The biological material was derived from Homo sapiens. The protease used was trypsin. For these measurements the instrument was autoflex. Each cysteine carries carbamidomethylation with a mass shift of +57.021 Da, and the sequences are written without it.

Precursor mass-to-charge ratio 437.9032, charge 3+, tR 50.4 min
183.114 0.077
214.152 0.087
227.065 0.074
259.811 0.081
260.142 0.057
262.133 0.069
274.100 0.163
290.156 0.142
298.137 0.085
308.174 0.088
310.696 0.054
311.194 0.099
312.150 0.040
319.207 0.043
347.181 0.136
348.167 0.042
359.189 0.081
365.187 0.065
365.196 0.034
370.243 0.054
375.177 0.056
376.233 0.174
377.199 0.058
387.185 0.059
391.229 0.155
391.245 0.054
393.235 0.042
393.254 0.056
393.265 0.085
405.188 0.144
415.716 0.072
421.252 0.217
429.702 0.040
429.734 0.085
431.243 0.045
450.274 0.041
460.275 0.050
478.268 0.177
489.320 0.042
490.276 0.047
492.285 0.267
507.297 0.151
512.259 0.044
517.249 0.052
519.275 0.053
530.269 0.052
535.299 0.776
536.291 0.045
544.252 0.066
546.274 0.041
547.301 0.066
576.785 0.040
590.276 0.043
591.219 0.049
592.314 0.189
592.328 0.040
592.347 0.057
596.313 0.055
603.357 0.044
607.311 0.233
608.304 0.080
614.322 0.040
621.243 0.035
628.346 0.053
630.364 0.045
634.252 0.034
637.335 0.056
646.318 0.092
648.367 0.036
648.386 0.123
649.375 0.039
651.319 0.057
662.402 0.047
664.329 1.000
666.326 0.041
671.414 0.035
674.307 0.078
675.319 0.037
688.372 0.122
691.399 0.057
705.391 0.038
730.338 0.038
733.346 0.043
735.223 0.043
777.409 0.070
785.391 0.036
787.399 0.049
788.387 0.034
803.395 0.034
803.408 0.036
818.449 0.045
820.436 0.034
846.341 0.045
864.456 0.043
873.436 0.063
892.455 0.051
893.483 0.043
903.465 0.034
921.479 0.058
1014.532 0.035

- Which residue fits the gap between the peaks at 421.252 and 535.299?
  Delta = 114.047; match: asparagine (N) (residue mass 114.043).

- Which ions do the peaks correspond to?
  y2-H2O 260.142, b3-H2O 290.156, b3 308.174, internal LGDT 387.185, y3 391.245, b4 421.252, y4 492.285, b5 535.299, y5-NH3 590.276, y5 607.311, b6-H2O 630.364, y6-H2O 646.318, b6 648.386, y6 664.329, b7-NH3 688.372, b7 705.391, y7 777.409, b8-NH3 803.408, b8 820.436, y8-H2O 873.436, a9 893.483, b9-H2O 903.465, b9 921.479

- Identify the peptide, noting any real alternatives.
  {"GLHLNLGDTIMK": "99%"}